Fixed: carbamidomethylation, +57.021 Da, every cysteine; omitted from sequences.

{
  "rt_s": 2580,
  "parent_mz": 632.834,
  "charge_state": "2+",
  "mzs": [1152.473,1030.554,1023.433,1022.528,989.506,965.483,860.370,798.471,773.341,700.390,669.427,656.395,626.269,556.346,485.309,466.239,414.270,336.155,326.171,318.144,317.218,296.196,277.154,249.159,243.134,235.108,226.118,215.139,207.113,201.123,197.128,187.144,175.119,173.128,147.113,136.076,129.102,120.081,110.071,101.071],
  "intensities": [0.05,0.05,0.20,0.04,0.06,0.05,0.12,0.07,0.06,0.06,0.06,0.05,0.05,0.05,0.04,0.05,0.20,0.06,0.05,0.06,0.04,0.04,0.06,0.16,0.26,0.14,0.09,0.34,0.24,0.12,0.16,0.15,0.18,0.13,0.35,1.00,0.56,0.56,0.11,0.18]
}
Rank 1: AYTMELAAPGIK (almost certain)
Modifications: none
Chemical formula: C57H93N13O17S
Monoisotopic mass: 1263.6533 Da
Bond coverage: 9 of 11
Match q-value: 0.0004
Peak assignments: imm Y = 136.076, y1-H2O = 129.102, y1 = 147.113, a2 = 207.113, y4 = 414.270, b2 = 235.108, internal APG = 226.118, y8 = 798.471, b3-H2O = 318.144, b3 = 336.155, y7 = 669.427, y6 = 556.346, y10 = 1030.554, y5 = 485.309, y3 = 317.218

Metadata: Proteins were subjected to digestion with trypsin. Spectrometer: Q Exactive HF.